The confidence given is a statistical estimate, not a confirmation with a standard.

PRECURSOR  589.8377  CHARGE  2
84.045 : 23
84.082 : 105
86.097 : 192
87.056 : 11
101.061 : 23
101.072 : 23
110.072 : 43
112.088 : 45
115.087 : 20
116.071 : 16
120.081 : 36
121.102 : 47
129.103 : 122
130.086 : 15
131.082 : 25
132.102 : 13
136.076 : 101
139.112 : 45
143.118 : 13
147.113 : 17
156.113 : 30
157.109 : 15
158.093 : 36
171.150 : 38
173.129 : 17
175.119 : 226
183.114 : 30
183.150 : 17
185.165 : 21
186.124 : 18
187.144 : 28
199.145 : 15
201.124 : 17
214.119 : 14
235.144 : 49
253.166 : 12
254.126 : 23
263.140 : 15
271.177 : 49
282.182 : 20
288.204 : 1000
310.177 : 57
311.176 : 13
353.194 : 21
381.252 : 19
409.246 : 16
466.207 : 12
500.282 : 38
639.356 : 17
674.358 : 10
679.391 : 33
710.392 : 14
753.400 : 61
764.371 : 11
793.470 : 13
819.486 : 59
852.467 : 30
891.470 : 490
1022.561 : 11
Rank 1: [-17.0265]-QVVVNRPDLR (prob. 0.99)
Mods: cyclisation to pyroglutamate on the N-terminus
Calculated mass: 1177.6568 Da
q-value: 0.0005
Protein match: ATP-dependent zinc metalloprotease FtsH (ftsH, A0A0K2GB75)
Protein's organism: Nitrospira moscoviensis
Precursor neutral mass: 1177.661 Da
Residues whose order the peaks leave open: Q1-V3, N5-R6, P7-D8
Fragment assignments:
  288.204 y2
  891.470 b8
  175.119 y1
  86.097 L/I immonium
  753.400 y6-17
  310.177 b3
  271.177 y2-17
  112.088 R-17 immonium
  171.150 internal VV-28
  500.282 y4
  158.093 y1-17
  679.391 b6
  183.114 a2
  852.467 y7-17
  101.072 Q immonium
  84.045 a1
  282.182 a3
  381.252 a4
  186.124 internal VN-28
  639.356 y5-17
  409.246 b4
  199.145 internal VV
  157.109 y1-18
  214.119 internal VN
  87.056 N immonium

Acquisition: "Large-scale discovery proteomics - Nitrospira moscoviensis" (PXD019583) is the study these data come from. The sample originates from Nitrospira moscoviensis. Experimental condition: strain: M-1; genome: NZ_CP011801.1; material: cells; medium: NOB mineral salts medium with nitrite; setting: membrane bioreactor, steady state; extract: membrane protein fraction (DDM solubilised). Digested with trypsin. Spectrometer: Q Exactive.